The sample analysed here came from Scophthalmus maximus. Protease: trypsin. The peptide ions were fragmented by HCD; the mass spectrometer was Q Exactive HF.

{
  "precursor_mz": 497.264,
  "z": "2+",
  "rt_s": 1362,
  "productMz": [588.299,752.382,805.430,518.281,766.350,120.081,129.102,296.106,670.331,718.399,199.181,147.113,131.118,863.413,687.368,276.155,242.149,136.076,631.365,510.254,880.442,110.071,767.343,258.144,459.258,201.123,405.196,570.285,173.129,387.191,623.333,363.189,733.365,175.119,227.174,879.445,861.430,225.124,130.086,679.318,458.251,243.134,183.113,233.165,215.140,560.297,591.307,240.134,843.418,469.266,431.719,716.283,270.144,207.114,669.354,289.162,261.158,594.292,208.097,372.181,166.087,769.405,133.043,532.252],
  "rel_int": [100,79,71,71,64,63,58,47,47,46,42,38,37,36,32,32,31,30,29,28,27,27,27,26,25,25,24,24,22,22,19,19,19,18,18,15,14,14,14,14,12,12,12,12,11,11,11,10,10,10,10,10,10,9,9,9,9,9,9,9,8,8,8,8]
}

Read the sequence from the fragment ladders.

The neutral mass is 992.513 Da for the 2+ precursor at m/z 497.264.

y ions in order from the C-terminus, measured from water plus a proton (19.018):
y1 147.113: +128.095 = K
y2 276.155: +129.042 = E
y3 363.189: +87.034 = S
y4 510.254: +147.065 = F
y5 623.333: +113.079 = L/I
y6 752.382: +129.049 = E
y7 880.442: +128.060 = Q
Interval from the last y ion to the full peptide (MH+): 113.08 = L/I

Assigned peptide LQEIFSEK, theoretical mass 992.518 Da. The mass differences alone cannot distinguish L from I.

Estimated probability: 99%
Assigned peaks:
  147.113 y1
  276.155 y2
  363.189 y3
  510.254 y4
  623.333 y5
  752.382 y6
  880.442 y7
  242.149 b2
  129.102 y1-H2O
  130.086 y1-NH3
  258.144 y2-H2O
  863.413 y7-NH3
  431.719 y7-H2O²⁺
  225.124 b2-NH3
  120.081 imm. F